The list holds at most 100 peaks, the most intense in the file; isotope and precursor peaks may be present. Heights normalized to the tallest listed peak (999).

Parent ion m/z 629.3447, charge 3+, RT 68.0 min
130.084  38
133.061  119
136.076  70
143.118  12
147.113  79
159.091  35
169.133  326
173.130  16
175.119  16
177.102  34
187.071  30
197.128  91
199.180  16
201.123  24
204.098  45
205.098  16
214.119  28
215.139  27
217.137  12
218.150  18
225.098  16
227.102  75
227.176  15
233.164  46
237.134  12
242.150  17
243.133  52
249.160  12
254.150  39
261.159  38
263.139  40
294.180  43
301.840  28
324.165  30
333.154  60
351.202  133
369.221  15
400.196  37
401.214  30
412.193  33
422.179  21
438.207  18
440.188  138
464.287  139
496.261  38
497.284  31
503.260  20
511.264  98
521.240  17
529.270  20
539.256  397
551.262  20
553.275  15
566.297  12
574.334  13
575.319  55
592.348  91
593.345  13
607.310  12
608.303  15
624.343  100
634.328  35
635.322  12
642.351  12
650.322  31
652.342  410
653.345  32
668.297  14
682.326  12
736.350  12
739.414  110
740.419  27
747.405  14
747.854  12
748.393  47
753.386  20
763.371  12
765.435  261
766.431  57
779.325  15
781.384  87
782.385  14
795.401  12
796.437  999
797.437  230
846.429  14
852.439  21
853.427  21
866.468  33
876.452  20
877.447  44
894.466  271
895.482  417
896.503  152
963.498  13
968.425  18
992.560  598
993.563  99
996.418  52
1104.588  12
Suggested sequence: TNSHVILEPVGFQLGFK [confident]
Mass error: +1.3 ppm
Explained intensity: 75%
Cleavages seen: 13 of 16
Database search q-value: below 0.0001
Protein's organism: Sordaria macrospora
Order taken from the database: T1-H4
Peak assignments: 796.437 [y7], 992.560 [y9], 652.342 [b6], 539.256 [b5], 169.133 [PV-CO internal], 894.466 [b8], 765.435 [b7], 797.437 [y7 M+1], 464.287 [y4], 440.188 [b4], 351.202 [y3], 739.414 [y6], 624.343 [a6], 993.563 [y9 M+1], 511.264 [a5], 197.128 [PV internal], 592.348 [y5], 147.113 [y1], 227.102 [EP internal], 333.154 [GFQ internal], 575.319 [y5-NH3], 243.133 [LE internal], 748.393 [b7-NH3], 877.447 [b8-NH3], 294.180 [y2], 254.150 [PVG internal], 130.084 [y1-NH3], 496.261 [b9++], 634.328 [b6-H2O], 177.102 [GF-CO internal], 412.193 [a4], 866.468 [a8], 653.345 [b6 M+1], 324.165 [SHV internal], 740.419 [y6 M+1], 215.139 [LE-CO internal], 422.179 [b4-H2O], 876.452 [b8-H2O], 438.207 [NSHV internal], 521.240 [b5-H2O], 242.150 [QL internal], 199.180 [IL-CO internal], 225.098 [SH internal], 205.098 [GF internal], 227.176 [IL internal], 747.405 [b7-H2O], 635.322 [b6-NH3], 1104.588 [y10-NH3], 237.134 [HV internal]

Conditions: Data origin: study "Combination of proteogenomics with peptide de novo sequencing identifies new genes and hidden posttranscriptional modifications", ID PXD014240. The sample was taken from Sordaria macrospora. The peptides come from proteins digested with trypsin.